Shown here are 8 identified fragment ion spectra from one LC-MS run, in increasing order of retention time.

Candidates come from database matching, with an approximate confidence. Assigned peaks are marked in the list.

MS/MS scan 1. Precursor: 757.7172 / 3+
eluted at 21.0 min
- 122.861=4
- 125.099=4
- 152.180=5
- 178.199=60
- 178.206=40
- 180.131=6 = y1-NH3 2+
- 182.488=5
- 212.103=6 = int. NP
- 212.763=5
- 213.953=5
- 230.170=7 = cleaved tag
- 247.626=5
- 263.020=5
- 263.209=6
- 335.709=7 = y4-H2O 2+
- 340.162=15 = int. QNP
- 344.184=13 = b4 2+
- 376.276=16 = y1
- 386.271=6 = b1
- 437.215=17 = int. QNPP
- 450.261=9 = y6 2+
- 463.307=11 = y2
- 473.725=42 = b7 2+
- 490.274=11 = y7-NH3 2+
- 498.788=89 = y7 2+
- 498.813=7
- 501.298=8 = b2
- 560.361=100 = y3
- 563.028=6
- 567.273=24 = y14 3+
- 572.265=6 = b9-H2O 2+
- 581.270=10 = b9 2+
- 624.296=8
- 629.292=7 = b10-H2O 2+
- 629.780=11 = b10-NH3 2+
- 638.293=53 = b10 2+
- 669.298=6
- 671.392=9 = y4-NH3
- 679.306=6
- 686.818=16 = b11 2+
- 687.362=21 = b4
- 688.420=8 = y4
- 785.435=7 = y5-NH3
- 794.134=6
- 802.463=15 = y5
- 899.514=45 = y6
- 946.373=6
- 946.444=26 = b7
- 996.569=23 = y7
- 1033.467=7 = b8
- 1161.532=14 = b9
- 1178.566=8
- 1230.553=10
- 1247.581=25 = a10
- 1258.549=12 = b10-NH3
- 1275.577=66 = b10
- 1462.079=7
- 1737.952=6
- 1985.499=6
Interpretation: [TMT6plex]-RDADSGDSQNPPNQPSK[TMT6plex]
Probability correct: 99%
Other candidates: none close

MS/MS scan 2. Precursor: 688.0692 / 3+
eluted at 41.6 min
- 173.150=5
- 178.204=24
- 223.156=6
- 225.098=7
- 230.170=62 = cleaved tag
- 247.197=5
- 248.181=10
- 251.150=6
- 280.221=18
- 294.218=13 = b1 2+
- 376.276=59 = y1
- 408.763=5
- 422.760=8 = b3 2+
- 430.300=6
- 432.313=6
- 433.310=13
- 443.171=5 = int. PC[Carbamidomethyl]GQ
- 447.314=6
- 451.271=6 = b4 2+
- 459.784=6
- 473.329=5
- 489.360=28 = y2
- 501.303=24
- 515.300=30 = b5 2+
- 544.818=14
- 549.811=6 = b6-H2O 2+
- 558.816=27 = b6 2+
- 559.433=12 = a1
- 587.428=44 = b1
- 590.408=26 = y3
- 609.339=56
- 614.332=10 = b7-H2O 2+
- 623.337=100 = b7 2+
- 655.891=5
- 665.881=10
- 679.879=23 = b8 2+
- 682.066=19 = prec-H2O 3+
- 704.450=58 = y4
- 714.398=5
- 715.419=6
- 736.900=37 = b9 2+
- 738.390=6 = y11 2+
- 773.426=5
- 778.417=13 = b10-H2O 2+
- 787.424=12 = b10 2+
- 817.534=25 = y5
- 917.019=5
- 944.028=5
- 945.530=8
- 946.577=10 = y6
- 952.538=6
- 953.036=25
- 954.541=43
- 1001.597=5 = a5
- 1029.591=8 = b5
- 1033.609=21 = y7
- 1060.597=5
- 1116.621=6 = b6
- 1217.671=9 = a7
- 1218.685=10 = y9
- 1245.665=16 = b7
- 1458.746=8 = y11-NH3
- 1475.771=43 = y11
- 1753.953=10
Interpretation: [TMT6plex]-K[TMT6plex]PC[Carbamidomethyl]GQSEINTLK[TMT6plex]
Probability correct: 99%
Other candidates: none close
Taxon: Mus musculus

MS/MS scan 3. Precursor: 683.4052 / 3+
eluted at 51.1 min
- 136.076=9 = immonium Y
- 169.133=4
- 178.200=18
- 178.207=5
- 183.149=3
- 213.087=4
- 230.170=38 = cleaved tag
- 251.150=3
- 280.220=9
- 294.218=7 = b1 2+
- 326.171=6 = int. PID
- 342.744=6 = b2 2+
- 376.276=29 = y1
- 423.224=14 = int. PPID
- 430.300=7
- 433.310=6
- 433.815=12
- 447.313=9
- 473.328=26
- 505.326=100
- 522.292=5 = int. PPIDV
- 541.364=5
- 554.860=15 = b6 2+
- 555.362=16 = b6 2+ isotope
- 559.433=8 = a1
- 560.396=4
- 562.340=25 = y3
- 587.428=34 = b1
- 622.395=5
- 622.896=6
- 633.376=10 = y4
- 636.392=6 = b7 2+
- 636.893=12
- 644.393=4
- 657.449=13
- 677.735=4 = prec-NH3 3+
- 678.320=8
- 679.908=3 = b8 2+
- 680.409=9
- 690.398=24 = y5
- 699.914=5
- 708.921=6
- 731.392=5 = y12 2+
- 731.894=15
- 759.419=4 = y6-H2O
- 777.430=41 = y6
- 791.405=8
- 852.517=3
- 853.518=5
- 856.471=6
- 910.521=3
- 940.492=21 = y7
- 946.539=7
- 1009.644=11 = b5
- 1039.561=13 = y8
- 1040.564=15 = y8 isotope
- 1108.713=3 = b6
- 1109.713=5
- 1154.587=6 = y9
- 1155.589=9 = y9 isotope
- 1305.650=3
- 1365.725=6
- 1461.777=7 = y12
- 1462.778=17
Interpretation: [TMT6plex]-K[TMT6plex]PPIDVYSGAGEK[TMT6plex]
Probability correct: 99%
Other candidates: none close
Taxon: Mus musculus

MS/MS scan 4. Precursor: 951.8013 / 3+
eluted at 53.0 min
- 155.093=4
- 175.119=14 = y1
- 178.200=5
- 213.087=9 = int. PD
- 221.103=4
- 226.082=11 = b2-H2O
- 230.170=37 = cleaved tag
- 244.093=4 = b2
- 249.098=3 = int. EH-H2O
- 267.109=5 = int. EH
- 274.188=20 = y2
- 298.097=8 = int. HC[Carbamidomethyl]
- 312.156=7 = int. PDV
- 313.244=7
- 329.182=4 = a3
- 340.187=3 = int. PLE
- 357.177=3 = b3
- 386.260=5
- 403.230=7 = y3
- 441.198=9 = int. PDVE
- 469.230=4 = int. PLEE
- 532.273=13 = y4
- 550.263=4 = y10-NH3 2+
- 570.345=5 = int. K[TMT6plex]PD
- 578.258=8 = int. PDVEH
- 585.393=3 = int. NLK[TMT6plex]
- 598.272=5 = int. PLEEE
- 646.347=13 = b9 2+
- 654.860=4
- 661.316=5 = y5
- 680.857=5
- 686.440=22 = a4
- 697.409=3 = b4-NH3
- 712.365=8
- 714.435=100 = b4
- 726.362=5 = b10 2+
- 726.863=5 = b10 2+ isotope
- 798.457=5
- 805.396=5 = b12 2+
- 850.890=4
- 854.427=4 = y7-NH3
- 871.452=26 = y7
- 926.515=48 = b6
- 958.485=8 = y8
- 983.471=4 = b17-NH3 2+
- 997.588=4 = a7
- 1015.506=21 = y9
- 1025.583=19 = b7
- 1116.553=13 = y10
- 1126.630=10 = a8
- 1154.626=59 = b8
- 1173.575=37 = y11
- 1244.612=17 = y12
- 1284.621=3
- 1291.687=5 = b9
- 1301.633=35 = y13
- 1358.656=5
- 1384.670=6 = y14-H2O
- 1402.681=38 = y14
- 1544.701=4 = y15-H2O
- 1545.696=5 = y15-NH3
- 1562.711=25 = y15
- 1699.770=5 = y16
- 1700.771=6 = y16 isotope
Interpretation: [Acetyl]-SNLK[TMT6plex]PDVEHC[Carbamidomethyl]TGAGTGSPLEEEVR
Probability correct: 99%
Other candidates: none close
Taxon: Mus musculus

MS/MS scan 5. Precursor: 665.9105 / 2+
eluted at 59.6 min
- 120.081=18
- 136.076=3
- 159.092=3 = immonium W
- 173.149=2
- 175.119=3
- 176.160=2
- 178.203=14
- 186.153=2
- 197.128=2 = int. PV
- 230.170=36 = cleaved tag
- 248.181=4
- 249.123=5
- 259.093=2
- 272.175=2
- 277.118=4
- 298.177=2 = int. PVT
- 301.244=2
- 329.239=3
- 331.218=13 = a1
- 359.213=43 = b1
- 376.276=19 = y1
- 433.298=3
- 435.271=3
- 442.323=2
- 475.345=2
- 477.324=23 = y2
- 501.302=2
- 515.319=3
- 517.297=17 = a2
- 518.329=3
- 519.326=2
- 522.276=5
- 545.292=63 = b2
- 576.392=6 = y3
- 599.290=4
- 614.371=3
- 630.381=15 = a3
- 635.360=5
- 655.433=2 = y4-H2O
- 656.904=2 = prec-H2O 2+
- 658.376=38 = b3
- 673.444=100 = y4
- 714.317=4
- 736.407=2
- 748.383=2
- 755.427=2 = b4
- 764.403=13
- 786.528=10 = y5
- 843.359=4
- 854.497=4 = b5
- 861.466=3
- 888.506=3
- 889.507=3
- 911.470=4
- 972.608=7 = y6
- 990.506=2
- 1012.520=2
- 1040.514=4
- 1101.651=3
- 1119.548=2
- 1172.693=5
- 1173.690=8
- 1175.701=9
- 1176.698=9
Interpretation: [TMT6plex]-EWIPVTK[TMT6plex]
Probability correct: 99%
Other candidates: none close
Taxon: Mus musculus

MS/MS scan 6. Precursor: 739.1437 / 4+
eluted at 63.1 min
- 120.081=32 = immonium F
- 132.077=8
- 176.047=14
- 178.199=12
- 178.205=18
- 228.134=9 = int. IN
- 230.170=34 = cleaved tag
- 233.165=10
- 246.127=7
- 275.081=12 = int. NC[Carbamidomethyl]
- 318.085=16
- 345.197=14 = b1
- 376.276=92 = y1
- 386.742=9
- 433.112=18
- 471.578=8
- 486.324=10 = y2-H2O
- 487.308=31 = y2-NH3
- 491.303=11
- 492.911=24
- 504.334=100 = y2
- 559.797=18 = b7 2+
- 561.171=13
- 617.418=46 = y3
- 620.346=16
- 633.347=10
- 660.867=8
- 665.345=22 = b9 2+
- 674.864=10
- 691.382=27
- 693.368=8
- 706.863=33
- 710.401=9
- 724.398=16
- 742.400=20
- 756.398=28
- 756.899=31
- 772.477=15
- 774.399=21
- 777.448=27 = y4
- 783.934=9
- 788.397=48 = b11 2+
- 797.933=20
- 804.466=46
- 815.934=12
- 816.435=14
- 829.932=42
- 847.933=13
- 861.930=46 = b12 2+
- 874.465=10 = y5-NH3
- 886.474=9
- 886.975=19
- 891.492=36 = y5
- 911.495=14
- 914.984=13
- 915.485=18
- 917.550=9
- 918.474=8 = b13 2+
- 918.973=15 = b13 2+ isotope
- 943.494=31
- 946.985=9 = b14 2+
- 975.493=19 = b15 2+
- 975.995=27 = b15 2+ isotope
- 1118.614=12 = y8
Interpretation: [TMT6plex]-DYPRPIM[Oxidation]PNM[Oxidation]VFIGGINC[Carbamidomethyl]LQK[TMT6plex]
Probability correct: 99%
Other candidates: none close

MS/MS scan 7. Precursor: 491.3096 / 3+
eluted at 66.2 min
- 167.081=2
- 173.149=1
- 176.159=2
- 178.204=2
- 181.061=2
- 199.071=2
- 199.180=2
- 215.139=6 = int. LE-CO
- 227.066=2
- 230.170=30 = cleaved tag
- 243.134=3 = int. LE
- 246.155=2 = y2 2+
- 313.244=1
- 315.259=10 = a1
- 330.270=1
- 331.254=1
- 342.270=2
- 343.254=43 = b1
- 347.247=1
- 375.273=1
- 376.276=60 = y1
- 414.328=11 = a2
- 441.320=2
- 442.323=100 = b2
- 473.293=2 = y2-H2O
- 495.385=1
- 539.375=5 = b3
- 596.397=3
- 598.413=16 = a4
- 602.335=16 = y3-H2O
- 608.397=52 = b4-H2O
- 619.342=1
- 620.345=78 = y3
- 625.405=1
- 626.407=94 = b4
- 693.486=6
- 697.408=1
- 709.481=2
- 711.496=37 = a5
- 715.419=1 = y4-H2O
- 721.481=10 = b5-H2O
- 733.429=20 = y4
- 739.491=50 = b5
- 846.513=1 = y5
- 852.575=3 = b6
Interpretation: [TMT6plex]-LVPSLLEDK[TMT6plex]
Probability correct: 99%
Other candidates: none close
Taxon: Mus musculus

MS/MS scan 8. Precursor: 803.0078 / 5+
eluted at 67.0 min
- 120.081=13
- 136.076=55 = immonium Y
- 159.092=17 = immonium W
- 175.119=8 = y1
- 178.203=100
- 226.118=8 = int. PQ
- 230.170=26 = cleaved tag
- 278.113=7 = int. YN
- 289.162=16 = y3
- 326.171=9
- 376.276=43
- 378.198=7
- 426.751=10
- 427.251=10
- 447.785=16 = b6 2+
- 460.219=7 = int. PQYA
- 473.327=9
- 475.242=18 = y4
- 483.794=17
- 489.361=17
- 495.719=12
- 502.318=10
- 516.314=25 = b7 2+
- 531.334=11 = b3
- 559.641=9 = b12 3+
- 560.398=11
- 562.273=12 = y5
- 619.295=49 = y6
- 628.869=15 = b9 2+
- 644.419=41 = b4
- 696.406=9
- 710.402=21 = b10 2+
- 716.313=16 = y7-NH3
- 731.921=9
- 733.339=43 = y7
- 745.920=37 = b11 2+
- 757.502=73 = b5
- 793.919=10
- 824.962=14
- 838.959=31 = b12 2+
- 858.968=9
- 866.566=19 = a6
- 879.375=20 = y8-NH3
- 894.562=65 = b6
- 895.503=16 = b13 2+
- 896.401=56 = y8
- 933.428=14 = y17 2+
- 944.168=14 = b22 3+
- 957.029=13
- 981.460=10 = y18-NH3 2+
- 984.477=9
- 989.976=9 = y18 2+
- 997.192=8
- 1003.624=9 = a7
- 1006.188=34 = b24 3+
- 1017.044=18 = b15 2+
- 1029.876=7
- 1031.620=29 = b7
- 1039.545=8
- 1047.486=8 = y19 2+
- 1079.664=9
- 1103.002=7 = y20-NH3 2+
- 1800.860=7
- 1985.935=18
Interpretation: [TMT6plex]-STLLIHHPQYAWLQDLGLREDNEGVYNGSWGGR
Probability correct: 99%
Other candidates: none close
Taxon: Mus musculus

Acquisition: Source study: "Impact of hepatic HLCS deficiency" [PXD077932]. Organism(s): Mus musculus. Study of how liver-specific loss of the biotin ligase Hlcs, which removes all biotin-dependent carboxylation, changes the liver proteome. Livers of 24 h fasted Hlcs floxed mice injected with eGFP (control) or iCre virus were pooled in one TMT 10-plex set and fractionated into 24 fractions. The sample was digested using trypsin. How were the spectra acquired? On Orbitrap Fusion Lumos, using HCD.